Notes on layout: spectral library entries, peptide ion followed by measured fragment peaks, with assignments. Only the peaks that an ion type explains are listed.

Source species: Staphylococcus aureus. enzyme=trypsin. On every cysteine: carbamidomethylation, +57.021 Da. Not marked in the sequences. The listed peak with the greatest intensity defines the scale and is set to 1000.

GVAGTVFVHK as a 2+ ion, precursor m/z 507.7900
129.103   1000 a2
157.097   409 b2
72.081   287 immonium V
858.489   187 y8
147.113   167 y1
84.081   152 immonium K-NH3
284.172   122 y2
120.081   115 immonium F
787.441   89 y7
110.072   81 immonium H
228.134   64 b3
130.087   63 y1-NH3
629.378   62 y5
266.162   48 y2-H2O
429.748   44 y8²⁺
200.140   42 a3
840.467   42 y8-H2O
730.414   42 y6
420.740   40 y8-H2O²⁺
383.237   40 y3
Conf.: 99%

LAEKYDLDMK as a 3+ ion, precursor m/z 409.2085
86.097   1000 immonium L/I
129.102   625 y1-H2O
278.153   264 y2
147.113   212 y1
157.134   144 a2
784.354   134 y6
136.076   113 immonium Y
102.055   110 immonium E
130.086   101 y1-NH3
104.053   85 immonium M
621.290   70 y5
185.128   56 b2
912.447   44 y7
456.728   40 y7²⁺
393.181   40 y3
506.265   37 y4
512.242   35 y8-H2O²⁺
Conf.: 99%

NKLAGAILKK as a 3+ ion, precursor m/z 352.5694
86.097   1000 immonium L/I
129.102   582 y1-H2O
84.081   312 immonium K-NH3
147.113   161 y1
388.291   153 y3
275.208   114 y2
130.087   99 y1-NH3
74.061   94 y1²⁺
87.056   73 a1
555.325   65 b6
251.192   47 y4²⁺
501.378   39 y4
484.289   37 b5
226.118   34 b2-NH3
313.189   32 internal LAGA
629.436   31 y6
Conf.: 99%